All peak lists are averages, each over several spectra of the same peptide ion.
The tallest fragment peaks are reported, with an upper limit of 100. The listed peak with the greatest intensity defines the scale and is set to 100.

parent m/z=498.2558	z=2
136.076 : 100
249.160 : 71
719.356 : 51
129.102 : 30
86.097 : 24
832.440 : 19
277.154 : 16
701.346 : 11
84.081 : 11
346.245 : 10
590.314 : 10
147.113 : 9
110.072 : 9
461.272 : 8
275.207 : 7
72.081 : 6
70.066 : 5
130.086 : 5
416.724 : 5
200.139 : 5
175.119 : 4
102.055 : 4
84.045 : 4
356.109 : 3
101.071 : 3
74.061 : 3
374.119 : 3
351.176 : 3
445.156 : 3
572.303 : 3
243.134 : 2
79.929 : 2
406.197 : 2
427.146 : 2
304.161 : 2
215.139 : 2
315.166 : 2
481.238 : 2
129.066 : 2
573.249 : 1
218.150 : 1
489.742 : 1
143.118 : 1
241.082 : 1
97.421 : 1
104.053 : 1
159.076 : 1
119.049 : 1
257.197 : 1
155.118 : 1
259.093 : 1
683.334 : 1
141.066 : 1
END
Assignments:
  147.11 y1
  275.21 y2
  346.25 y3
  461.27 y4
  590.31 y5
  719.36 y6
  832.44 y7
  416.72 y7^2+
  277.15 b2
  406.20 b3
  129.10 y1-H2O
  130.09 y1-NH3
  257.20 y2-H2O
  572.30 y5-H2O
  701.35 y6-H2O
  351.18 y6-H2O^2+
  249.16 a2
  489.74 parent-NH3^2+
  200.14 internal AK
  215.14 internal LE-CO
  241.08 internal EE-H2O
  243.13 internal LE
  259.09 internal EE
  315.17 internal N[Deamidated]AK
  356.11 internal EEN[Deamidated]-H2O
  374.12 internal EEN[Deamidated]
  445.16 internal EEN[Deamidated]A
  84.05 immonium E-H2O
  84.08 immonium K-NH3
  86.10 immonium L/I
  102.06 immonium E
  136.08 immonium Y
Proposed sequence: YLEEN[Deamidated]AKK
Reliability: 99%
Runners-up: nothing close
Chemical formula: C44H70N10O16; Share of listed intensity explained: 89%; Source protein: FKBP-type 22 kDa peptidyl-prolyl cis-trans isomerase (fklB, P0A9L3); Location: 87-94; Protein's organism: Escherichia coli; Stretches of unproven order: none

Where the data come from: Material from Escherichia coli was analysed. Fragmentation: HCD.